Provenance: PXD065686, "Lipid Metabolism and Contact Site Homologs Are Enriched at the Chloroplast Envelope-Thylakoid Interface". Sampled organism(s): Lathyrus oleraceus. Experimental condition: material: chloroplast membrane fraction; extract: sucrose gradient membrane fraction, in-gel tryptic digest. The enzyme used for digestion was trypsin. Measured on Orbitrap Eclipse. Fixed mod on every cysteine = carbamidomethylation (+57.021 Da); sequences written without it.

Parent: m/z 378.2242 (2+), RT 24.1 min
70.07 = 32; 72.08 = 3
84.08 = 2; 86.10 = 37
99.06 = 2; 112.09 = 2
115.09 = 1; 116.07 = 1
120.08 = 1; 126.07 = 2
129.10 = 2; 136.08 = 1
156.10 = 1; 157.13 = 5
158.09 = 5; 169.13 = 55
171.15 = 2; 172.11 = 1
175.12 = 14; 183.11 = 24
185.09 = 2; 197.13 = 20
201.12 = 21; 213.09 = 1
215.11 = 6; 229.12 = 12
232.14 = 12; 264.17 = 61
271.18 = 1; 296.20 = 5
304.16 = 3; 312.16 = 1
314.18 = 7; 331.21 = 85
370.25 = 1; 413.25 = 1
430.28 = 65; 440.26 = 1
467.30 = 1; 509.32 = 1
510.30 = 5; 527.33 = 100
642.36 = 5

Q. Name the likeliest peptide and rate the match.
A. LDPVVGR
Estimated confidence: 99%

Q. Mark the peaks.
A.
P immonium: 70.07
V immonium: 72.08
L/I immonium: 86.10
R-NH3 immonium: 112.09
y1-NH3: 158.09
internal PV-CO: 169.13
y1: 175.12
internal DP-CO: 185.09
internal PV: 197.13
a2: 201.12
internal DP: 213.09
y2-NH3: 215.11
b2: 229.12
y2: 232.14
y5 2+: 264.17
internal PVV: 296.20
internal DPV: 312.16
y3-NH3: 314.18
y3: 331.21
y4-NH3: 413.25
y4: 430.28
y5-NH3: 510.30
y5: 527.33
y6: 642.36

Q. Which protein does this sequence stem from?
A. Chaperone protein ClpC, chloroplastic (P35100, Pisum sativum), residues 271 to 277; it is shared, with other genes numbering 2.

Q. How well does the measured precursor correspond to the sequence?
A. Error +0.1 ppm vs. calculated m/z 378.2241.